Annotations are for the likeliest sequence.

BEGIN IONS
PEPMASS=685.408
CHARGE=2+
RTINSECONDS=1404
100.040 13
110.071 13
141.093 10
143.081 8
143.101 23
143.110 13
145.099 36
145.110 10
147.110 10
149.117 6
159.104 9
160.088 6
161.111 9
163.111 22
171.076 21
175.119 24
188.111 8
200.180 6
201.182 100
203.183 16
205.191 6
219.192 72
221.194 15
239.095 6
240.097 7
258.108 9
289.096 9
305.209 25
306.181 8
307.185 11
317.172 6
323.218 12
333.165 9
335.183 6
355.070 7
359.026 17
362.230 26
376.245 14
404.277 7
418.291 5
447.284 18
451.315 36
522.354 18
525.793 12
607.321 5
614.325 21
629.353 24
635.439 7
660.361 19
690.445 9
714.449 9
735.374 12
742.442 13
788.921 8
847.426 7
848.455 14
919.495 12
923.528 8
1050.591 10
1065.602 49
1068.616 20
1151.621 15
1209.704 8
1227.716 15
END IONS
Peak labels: 451.315 y1+; 522.354 y2+; 635.439 y3+; 923.528 y5+; 376.245 b1+; 447.284 b2+; 735.374 b4+; 848.455 b5+; 919.495 b6+; 305.209 whole tag
First choice: (itraq8)-AAQC(cam)IAK(itraq8)
How sure: 45%
Close rivals: (itraq8)-VSEDIAK(itraq8) (10%); none of these (45%)
More than one sequence is compatible with the scan.
Neutral mass: 1368.801 Da

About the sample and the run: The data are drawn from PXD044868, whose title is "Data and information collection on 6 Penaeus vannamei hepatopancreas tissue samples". Taxonomy: Penaeus vannamei. Experimental condition: material: hepatopancreas; treatment: white spot syndrome virus infection; time: 12 h post infection. Digestion of the proteins employed trypsin. Acquisition instrument: Q Exactive HF.